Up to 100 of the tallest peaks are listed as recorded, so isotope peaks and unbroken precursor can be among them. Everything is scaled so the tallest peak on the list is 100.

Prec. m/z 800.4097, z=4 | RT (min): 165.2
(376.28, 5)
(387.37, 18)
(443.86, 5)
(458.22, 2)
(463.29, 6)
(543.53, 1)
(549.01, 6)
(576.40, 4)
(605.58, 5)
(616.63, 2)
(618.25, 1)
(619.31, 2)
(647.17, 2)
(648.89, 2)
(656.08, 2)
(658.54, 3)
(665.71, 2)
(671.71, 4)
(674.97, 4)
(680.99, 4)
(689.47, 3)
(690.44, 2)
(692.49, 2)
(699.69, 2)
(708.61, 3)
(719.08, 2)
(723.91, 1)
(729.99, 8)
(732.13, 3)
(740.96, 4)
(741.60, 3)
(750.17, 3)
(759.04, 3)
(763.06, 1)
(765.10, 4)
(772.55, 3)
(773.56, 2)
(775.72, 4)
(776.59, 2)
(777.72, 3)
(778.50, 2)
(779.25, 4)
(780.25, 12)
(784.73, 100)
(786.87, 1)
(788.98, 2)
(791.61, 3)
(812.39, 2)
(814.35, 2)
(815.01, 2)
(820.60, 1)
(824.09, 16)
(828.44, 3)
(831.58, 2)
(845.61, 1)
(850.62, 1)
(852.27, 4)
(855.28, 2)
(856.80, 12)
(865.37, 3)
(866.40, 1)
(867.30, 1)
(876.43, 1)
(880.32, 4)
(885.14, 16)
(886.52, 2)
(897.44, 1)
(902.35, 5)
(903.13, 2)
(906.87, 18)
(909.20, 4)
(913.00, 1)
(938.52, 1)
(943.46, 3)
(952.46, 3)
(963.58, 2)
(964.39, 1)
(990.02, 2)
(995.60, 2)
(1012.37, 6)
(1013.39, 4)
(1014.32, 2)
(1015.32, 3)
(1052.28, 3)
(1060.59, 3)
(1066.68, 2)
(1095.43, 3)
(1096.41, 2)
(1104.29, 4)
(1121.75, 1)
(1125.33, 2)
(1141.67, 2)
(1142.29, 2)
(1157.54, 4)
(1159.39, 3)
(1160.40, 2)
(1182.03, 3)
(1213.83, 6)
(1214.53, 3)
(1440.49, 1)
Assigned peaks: y7+ at 865.37; y8+ +F at 1012.37; y9+ +M(+15.99) at 1159.39; b2+ +(+229.16)-K(+229.16)A at 658.54; b3++ +D at 387.37; y7+ isotope at 866.40; y8+ isotope at 1013.39; y9+ isotope at 1160.40
Peptide: (+229.16)-K(+229.16)ADLPLLTSTFLGSHM(+15.99)FSC(+57.02)C(+57.02)PEGR
Conf.: 99%
Modifications: a TMT 6/10/11-plex tag on the N-terminus, a TMT 6/10/11-plex tag on K1, oxidation on M16, carbamidomethylation on C19 and carbamidomethylation on C20
Molecular formula: C134[13C]8H226N34[15N]2O41S3
Theoretical neutral mass: 3197.6077 Da
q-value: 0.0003
From protein: Eukaryotic translation initiation factor 2D (EIF2D, P41214)
Residues: 282-305
Taxon: Homo sapiens
Residues the ladder does not order: K1-A2, L4-H15, S18-R24

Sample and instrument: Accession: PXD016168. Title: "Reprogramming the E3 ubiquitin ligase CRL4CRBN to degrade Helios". Sample source (organism): Homo sapiens. Sample details: run type: fraction series; strain: Jurkat; material: cells; health: T-cell acute lymphoblastic leukemia cell line; time: 4 hours; tmt channels: vehicle (DMSO) x3, ALV1 1 µM, ALV2 1 µM; fraction: 4. The proteins were cleaved with trypsin. Spectra were recorded on Orbitrap Fusion Lumos using CID fragmentation. Fragment tolerance: 0.5 m/z.